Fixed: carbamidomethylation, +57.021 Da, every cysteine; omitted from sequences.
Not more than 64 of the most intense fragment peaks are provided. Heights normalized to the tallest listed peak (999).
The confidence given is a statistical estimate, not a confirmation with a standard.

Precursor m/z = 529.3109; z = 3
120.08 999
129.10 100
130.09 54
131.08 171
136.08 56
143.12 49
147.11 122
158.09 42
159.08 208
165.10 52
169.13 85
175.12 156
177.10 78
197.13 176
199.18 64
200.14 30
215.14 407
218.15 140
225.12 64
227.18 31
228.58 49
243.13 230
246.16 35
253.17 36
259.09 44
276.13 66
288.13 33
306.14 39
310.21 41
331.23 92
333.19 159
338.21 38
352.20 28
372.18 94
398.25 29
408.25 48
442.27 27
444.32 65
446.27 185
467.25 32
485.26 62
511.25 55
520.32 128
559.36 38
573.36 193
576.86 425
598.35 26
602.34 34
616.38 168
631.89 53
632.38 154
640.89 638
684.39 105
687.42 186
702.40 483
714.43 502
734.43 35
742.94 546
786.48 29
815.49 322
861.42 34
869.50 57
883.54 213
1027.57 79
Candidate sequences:
  TGFQLRPVAGLLSAR (confidence 0.99)
Calculated mass: 1584.9100 Da; Precursor mass error: +0.5 ppm; Explained intensity: 63%; Taxon: Homo sapiens; Observed mass: 1584.911 Da; Order not fixed by the main ion series: none
Fragment assignments: 120.08 (imm F), 131.08 (a2), 158.09 (y1-NH3), 159.08 (b2), 169.13 (internal-PV-CO), 175.12 (y1), 197.13 (internal-PV), 199.18 (internal-LL-CO), 227.18 (internal-LL), 246.16 (y2), 276.13 (internal-FQ), 288.13 (b3-H2O), 306.14 (b3), 333.19 (y3), 352.20 (b6++), 398.25 (internal-QLR), 442.27 (y9++), 446.27 (y4), 520.32 (y10++), 559.36 (y5), 576.86 (y11++), 616.38 (y6), 631.89 (y12-H2O++), 632.38 (y12-NH3++), 640.89 (y12++), 687.42 (y7), 714.43 (y13++), 734.43 (y14-NH3++), 742.94 (y14++), 786.48 (y8), 883.54 (y9), 1027.57 (b10)

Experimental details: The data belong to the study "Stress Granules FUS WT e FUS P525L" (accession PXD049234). Organism(s): Homo sapiens. Experimental condition: material: stress granule immunoprecipitate; genotype: FUS P525L; treatment: anti-GFP pull-down (GFP-G3BP1); stress: sodium arsenite 0.5 mM. The sample was digested using trypsin. Instrument: Orbitrap Exploris 480 (fragmentation by HCD).